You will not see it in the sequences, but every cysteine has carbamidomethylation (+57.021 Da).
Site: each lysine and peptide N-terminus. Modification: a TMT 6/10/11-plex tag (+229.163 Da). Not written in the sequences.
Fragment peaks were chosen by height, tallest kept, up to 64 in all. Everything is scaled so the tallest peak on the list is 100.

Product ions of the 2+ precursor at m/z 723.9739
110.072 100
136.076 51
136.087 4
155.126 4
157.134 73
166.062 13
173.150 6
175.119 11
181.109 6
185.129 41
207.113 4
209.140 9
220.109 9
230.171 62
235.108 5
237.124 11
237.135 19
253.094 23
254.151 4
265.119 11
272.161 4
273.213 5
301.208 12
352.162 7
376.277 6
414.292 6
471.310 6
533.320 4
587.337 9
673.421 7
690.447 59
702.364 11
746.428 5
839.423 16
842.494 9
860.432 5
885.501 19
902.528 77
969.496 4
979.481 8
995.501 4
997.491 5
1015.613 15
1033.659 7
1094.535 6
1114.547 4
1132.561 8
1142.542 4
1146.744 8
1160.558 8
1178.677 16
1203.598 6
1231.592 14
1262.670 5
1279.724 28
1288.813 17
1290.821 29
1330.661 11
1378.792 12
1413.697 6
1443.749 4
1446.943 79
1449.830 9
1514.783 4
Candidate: AIGWGKK
Confidence in the match: strong
PTMs: only the fixed ones
Formula: C60[13C]12H118N13[15N]3O14
Matched intensity: 18%
From protein: Metaxin-2 (MTX2, O75431)
Residues whose order the peaks leave open: W4-K6
Fragment matches: y1 (376.277); y5 (1033.659); y6 (1146.744); b1 (301.208); b2 (414.292); b3 (471.310); a1 (273.213); precursor (1446.943); intact tag (230.171)

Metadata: Taxon: Homo sapiens. Experimental condition: strain: iPSC line with NKX2-1 GFP and SFTPC tdTomato reporters; material: iPSC-derived alveolar epithelial type 2 cells; genotype: doxycycline-inducible KRAS G12D in AAVS1; extract: whole proteome; tmt mix: doxycycline vs vehicle. Protease: trypsin. These spectra were measured on Q Exactive HF-X. These are deconvoluted peaks, so an ion of higher charge, the precursor included, can appear at its 1+ m/z.